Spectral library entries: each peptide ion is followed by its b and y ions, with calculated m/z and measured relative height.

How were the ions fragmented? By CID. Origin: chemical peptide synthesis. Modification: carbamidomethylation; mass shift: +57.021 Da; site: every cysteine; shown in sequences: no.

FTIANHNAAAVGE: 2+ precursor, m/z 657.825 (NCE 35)
205.082	7	y2
249.123	1	b2
304.150	11	y3
375.187	5	y4
384.685	2	y8++
433.245	2	b4
446.225	6	y5
470.735	4	b9++
506.254	43	b10++
517.262	2	y6
533.767	6	y11++
547.287	63	b5
555.788	100	b11++
584.299	27	b12++
631.305	3	y7
768.363	1	y8
798.389	1	b7
869.426	7	b8
882.406	2	y9
940.464	18	b9
953.444	3	y10
1011.501	48	b10
1110.569	30	b11
1167.591	1	b12

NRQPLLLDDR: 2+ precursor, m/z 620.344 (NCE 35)
175.119	3	y1
271.151	5	b2
290.146	53	y2
399.210	4	b3
405.173	1	y3
485.272	2	y8++
496.263	4	b4
518.257	7	y4
533.288	3	b9++
563.322	23	y9++
609.347	16	b5
722.431	5	b6
744.425	1	y6
835.515	6	b7
841.478	16	y7
950.542	100	b8
969.536	6	y8
1065.569	24	b9
1125.637	2	y9

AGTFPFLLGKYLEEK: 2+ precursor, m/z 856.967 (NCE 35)
276.155	7	y2
377.182	2	b4
405.198	4	y3
518.282	9	y4
546.819	3	y9++
598.329	1	b11++
620.353	3	y10++
621.303	3	b6
668.879	100	y11++
681.345	19	y5
719.392	3	b13++
734.387	6	b7
742.413	35	y12++
783.914	5	b14++
792.937	12	y13++
809.440	12	y6
821.448	10	y14++
847.471	54	b8
866.462	48	y7
904.493	2	b9
979.546	51	y8
1032.588	4	b10
1092.630	22	y9
1195.651	6	b11
1239.698	13	y10
1308.735	10	b12
1336.751	94	y11
1437.778	20	b13
1483.820	3	y12
1566.820	7	b14
1584.867	3	y13

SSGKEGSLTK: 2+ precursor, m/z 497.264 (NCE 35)
147.113	11	y1
175.071	7	b2
248.160	19	y2
360.188	8	b4
361.245	7	y3
373.688	7	b8++
381.721	18	y7++
410.232	100	y8++
424.211	7	b9++
448.277	10	y4
453.748	50	y9++
489.230	68	b5
505.298	40	y5
546.252	5	b6
633.284	8	b7
634.341	94	y6
746.368	16	b8
762.436	9	y7
819.457	38	y8
847.416	23	b9

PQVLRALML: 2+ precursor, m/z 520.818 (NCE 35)
226.119	16	b2
263.142	10	y2
297.690	2	b5++
302.186	2	y5++
325.187	10	b3
333.208	2	b6++
376.226	13	y3
389.750	38	b7++
408.262	8	y7++
438.271	4	b4
447.264	5	y4
455.271	100	b8++
472.292	3	y8++
594.372	6	b5
603.365	6	y5
665.409	3	b6
716.449	15	y6
778.493	30	b7
815.517	31	y7
909.534	13	b8
943.576	3	y8

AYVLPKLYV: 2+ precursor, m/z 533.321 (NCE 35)
235.108	40	b2
281.150	5	y2
334.176	56	b3
394.234	1	y3
416.271	11	y7++
447.260	45	b4
474.781	16	b8++
497.802	3	y8++
522.329	1	y4
619.381	100	y5
672.408	3	b6
732.465	56	y6
785.492	11	b7
831.534	60	y7
948.555	32	b8

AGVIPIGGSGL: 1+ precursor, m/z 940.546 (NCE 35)
390.198	3	y5
438.271	2	b5
551.355	6	b6
600.335	100	y7
608.377	3	b7
665.398	4	b8
713.419	10	y8
752.430	10	b9
809.452	7	b10

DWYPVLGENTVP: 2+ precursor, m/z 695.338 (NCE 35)
302.114	7	b2
430.230	4	y4
465.177	18	b3
559.272	4	y5
562.230	4	b4
616.294	14	y6
661.298	18	b5
729.378	18	y7
774.382	21	b6
831.404	11	b7
925.499	18	y9
960.446	7	b8
1088.562	4	y10
1175.537	7	b10
1274.605	100	b11

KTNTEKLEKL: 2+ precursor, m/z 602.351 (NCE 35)
230.150	2	b2
260.197	10	y2
389.239	3	y3
472.756	2	b8++
487.779	2	y8++
502.324	3	y4
536.803	100	b9++
538.303	24	y9++
574.283	5	b5
630.419	8	y5
702.378	5	b6
759.461	4	y6
815.462	7	b7
860.509	4	y7
944.505	32	b8
974.552	9	y8
1075.599	19	y9

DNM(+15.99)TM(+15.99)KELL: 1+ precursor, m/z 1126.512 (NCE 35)
377.113	4	b3
478.160	2	b4
502.324	9	y4
625.196	15	b5
649.359	4	y5
750.407	6	y6
753.291	9	b6
882.333	38	b7
897.442	8	y7
995.417	100	b8
1011.485	65	y8

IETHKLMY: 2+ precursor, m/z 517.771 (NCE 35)
182.081	29	y1
243.134	26	b2
277.654	2	y4++
313.122	11	y2
344.182	5	b3
346.183	5	y5++
361.713	4	b6++
396.707	40	y6++
426.206	5	y3
427.234	100	b7++
461.229	21	y7++
481.241	12	b4
554.301	11	y4
609.336	10	b5
691.360	13	y5
722.420	17	b6
792.407	46	y6
853.460	31	b7
921.450	5	y7

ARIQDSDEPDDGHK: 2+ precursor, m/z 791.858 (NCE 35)
284.172	5	y2
341.193	38	y3
456.220	29	y4
458.212	3	b8++
469.288	13	b4
506.738	16	b9++
564.252	3	b10++
571.247	14	y5
584.315	100	b5
621.747	8	y11++
650.276	19	b12++
668.300	63	y6
671.347	8	b6
678.289	10	y12++
718.805	35	b13++
756.340	8	y13++
786.374	67	b7
797.342	5	y7
912.369	2	y8
915.417	46	b8
999.401	70	y9
1012.469	2	b9
1114.428	3	y10
1127.496	86	b10
1242.487	95	y11
1299.545	33	b12
1355.571	3	y12
1436.604	14	b13